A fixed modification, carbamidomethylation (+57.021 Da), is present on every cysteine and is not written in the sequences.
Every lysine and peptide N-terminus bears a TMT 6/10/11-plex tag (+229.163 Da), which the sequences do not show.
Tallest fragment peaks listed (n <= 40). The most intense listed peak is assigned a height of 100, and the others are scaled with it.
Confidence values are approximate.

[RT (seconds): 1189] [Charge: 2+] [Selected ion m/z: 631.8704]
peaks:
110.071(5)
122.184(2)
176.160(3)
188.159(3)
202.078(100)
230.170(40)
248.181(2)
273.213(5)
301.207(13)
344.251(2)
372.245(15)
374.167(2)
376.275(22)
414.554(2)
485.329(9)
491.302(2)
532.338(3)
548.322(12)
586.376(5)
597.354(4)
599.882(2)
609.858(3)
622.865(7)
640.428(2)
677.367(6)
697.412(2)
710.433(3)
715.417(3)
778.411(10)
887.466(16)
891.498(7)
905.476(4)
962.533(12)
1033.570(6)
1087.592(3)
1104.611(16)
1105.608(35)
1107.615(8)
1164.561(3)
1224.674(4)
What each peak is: 230.17: intact tag | 273.21: a1 | 301.21: b1 | 344.25: a2 | 372.25: b2 | 376.28: y1 | 485.33: b3 | 491.30: y2 | 548.32: y3 | 586.38: b4 | 622.87: prec-18^2 | 677.37: y4 | 697.41: b5-18 | 715.42: b5 | 778.41: y5 | 887.47: b7 | 891.50: y6 | 962.53: y7
Possible sequences:
1. AALTEGDK | 0.99
Modifications: only the fixed ones; Chemical formula: C49[13C]8H97N11[15N]2O18; Monoisotopic mass: 1261.7284 Da; Mass error: -1.7 ppm; Matched intensity: 47%; Backbone bonds with an ion: 7 of 7; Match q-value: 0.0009; Termini: one end was not made by the enzyme

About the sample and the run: Derived from Chryseobacterium sp. P567. Recorded for this sample: strain: WX1; material: cells; time: 24 h; medium: doxycycline degradation medium. Digestion protease: trypsin. Instrument and fragmentation method: Orbitrap Exploris 480, HCD.